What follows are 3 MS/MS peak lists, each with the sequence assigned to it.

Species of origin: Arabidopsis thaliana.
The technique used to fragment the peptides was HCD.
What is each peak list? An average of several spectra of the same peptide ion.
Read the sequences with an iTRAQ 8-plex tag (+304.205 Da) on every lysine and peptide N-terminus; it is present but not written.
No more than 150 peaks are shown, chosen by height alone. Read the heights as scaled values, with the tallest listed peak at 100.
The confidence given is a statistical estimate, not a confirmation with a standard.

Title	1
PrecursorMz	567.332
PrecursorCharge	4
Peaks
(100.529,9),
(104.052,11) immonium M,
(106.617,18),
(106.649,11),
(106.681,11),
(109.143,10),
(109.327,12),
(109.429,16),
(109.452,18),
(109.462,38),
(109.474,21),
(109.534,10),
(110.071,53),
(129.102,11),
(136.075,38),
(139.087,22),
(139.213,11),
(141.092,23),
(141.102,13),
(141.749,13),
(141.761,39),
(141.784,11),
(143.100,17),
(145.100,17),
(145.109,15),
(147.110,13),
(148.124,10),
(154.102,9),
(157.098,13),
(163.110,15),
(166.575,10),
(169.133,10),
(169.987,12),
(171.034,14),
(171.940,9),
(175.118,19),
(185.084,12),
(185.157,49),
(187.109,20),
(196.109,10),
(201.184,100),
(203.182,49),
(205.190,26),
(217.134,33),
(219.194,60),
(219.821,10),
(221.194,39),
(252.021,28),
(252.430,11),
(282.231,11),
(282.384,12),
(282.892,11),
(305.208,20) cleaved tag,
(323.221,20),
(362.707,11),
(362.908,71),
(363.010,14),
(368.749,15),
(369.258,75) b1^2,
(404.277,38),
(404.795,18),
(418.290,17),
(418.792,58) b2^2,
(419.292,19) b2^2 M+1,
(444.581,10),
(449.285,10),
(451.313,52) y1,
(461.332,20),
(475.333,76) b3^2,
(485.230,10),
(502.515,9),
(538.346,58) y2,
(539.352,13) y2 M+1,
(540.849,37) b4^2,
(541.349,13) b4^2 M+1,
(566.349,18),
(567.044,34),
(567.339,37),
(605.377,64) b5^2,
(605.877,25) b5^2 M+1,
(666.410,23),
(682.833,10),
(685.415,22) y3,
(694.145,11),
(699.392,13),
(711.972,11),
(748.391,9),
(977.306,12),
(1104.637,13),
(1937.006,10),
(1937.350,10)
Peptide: KVLMEMGSPFSK
Probability: 99%
Order not shown by the fragments: M6-P9

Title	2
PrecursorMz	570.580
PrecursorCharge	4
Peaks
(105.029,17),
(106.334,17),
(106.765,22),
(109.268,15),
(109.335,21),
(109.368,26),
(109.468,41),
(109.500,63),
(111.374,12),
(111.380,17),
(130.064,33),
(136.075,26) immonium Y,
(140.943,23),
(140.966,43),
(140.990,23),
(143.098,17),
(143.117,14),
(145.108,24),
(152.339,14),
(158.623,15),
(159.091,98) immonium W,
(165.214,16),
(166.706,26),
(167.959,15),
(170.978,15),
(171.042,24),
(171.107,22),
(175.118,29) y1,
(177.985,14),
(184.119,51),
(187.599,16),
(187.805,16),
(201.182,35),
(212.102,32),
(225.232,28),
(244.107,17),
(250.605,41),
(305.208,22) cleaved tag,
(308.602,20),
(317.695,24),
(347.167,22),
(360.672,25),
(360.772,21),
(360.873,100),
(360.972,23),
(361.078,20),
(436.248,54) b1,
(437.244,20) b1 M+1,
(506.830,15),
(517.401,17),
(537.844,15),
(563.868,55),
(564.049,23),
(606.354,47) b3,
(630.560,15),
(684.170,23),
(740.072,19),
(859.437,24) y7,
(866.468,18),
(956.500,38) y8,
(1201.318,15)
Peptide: MIGWVKPGGYIFFR
Probability: 90%
Order not shown by the fragments: I2-G3, W4-K6, G8-F13

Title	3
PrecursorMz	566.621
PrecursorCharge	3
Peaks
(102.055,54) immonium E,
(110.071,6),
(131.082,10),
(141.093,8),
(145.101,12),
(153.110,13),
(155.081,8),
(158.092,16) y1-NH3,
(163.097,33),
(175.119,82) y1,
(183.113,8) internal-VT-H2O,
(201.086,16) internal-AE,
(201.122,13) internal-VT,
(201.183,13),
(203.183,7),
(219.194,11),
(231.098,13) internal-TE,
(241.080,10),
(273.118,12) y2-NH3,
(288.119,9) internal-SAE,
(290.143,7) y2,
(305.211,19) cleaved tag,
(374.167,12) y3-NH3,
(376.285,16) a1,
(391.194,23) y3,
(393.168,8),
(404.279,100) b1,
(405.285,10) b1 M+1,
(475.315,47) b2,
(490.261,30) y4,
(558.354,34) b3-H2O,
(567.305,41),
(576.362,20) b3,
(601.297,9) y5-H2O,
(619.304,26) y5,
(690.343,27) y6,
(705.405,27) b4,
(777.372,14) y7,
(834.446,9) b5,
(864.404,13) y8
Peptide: VATEESSAEVTDR
Probability: 99%
Order not shown by the fragments: none